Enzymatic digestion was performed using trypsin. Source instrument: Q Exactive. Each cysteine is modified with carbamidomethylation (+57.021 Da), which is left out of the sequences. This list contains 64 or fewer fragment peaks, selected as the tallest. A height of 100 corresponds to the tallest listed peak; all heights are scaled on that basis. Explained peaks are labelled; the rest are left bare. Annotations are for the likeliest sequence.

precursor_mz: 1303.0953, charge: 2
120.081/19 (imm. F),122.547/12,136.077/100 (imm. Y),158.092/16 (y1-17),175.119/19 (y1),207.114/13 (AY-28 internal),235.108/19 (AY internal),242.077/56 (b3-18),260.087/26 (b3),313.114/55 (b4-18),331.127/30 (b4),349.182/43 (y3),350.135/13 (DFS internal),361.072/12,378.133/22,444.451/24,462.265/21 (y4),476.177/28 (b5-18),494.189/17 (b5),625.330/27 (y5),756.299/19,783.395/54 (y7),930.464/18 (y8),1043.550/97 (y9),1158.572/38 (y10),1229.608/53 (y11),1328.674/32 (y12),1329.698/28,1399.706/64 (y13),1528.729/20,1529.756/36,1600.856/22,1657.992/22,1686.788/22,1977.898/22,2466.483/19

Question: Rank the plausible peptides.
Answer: DGSAYYDFSAEAVADLFSAYISSR (99%)